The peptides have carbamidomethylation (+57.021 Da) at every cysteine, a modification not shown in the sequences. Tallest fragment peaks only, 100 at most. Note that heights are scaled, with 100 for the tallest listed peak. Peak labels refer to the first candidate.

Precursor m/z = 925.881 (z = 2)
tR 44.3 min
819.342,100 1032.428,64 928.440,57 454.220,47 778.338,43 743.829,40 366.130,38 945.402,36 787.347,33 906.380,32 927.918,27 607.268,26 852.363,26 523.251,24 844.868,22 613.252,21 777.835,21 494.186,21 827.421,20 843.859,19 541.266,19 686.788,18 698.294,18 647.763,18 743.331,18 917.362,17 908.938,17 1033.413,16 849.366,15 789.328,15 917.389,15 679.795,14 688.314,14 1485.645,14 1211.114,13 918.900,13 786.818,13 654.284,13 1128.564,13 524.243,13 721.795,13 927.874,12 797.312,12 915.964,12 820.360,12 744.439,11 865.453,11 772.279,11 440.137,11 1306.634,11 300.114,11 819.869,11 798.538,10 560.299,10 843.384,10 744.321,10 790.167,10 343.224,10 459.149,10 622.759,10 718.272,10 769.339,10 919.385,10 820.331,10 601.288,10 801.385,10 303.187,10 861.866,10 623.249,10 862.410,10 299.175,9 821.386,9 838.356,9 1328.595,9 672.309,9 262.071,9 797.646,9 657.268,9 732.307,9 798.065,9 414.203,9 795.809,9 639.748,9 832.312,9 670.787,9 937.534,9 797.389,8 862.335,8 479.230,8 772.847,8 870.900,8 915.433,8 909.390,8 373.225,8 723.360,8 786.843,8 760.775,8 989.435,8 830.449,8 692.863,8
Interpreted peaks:
| m/z | ion |
|---|---|
| 366.130 | y_3 +SME |
| 494.186 | y_4 +Q |
| 607.268 | y_5 +L |
| 819.342 | y_7 +PD |
| 906.380 | y_8 +S |
| 795.809 | y_14^2+ |
| 718.272 | b_5 |
| 832.312 | b_7 +GG |
| 945.402 | b_8 +L |
| 1032.428 | b_9 +S |
| 622.759 | b_11^2+ +PD |
| 1485.645 | b_13 +LQ |
| 743.331 | b_13^2+ |
| 786.843 | b_14^2+ +S |
| 852.363 | b_15^2+ +M |
| 786.818 | y_14-H2O^2+ |
| 777.835 | b_14-H2O^2+ |
| 778.338 | b_14-NH3^2+ |
| 843.859 | b_15-NH3^2+ |
| 917.389 | precursor-NH3^2+ |
| 300.114 | int. SPD |
Top hit: IFCCHGGLSPDLQSME, almost certain
PTMs: only the fixed ones; Elemental formula: C77H119N21O26S3; Calculated monoisotopic mass: 1849.7797 Da; Explained intensity: 34%; Cleavages seen: 10 of 15; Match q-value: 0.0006; Measured neutral mass: 1849.747 Da; Peptide ends: one end was not made by the enzyme; Order taken from the database: I1-F2, C3-H5, P10-D11

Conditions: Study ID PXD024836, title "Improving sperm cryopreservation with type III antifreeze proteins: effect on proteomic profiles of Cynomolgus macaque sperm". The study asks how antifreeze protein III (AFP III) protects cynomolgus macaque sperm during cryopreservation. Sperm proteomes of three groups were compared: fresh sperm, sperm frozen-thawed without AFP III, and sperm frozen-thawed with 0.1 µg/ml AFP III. Sample details: organism: Macaca fascicularis; material: sperm. Digestion was done with trypsin. Instrument | timsTOF Pro.